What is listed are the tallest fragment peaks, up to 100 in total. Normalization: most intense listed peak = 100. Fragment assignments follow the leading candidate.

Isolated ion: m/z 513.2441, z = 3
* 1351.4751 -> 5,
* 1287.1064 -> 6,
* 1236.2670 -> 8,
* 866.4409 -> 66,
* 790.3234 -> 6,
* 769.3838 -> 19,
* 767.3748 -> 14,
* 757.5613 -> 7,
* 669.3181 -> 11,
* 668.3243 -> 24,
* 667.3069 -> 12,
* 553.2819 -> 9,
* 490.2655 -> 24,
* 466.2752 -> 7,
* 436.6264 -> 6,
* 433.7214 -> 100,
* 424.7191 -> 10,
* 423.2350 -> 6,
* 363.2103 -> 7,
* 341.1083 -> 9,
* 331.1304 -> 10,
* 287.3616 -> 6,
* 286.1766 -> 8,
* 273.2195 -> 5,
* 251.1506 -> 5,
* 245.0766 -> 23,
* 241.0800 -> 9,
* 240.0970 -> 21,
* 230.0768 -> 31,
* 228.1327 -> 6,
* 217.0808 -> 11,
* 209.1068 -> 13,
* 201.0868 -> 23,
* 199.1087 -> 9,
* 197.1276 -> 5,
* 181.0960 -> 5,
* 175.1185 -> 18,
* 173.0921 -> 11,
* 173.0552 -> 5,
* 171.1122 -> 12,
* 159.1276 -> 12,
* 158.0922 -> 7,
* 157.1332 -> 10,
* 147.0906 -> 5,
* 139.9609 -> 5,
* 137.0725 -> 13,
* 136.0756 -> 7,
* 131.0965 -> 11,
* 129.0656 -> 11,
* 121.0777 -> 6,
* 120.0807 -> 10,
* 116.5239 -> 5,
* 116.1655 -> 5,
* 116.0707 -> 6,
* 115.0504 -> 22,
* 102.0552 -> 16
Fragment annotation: 433.7214 is y(7)++ | 866.4409 is y(7) | 230.0768 is b(3) | 490.2655 is y(8)++ | 668.3243 is y(5) | 201.0868 is internal EA | 245.0766 is internal DE | 115.0504 is b(2) | 769.3838 is y(6) | 175.1185 is y(1) | 102.0552 is imm E | 171.1122 is internal PT-CO | 173.0921 is internal EA-CO | 217.0808 is internal DE-CO | 424.7191 is y(7)-H2O++ | 199.1087 is internal PT | 341.1083 is b(4)-H2O | 466.2752 is y(3) | 158.0922 is y(1)-NH3 | 136.0756 is imm Y | 181.0960 is internal PT-H2O | 173.0552 is internal GD
Interpretation: GGDEEALPTSDYKR (confidence 99%)
Formula: C64H100N18O26
Explained intensity: 62%
Bond coverage: 8 of 13
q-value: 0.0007
Source protein: Maltose excess protein 1-like, chloroplastic (LOC112283555, A0A2K1KG93)
Taxon: Physcomitrium patens
Measured neutral mass: 1536.710 Da
Residues the ladder does not order: E4-A6, S10-D11, Y12-K13

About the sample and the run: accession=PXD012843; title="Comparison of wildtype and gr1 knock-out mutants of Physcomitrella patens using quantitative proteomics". The sample was obtained from Physcomitrium patens. Sample conditions: material: protonema; treatment: high light; time: 1 h; mixed genotypes: wild type background (plastid roGFP2 sensor line) and gr1 knockout. Proteins were subjected to digestion with trypsin. Fragmentation was carried out by HCD, with Q Exactive as the instrument.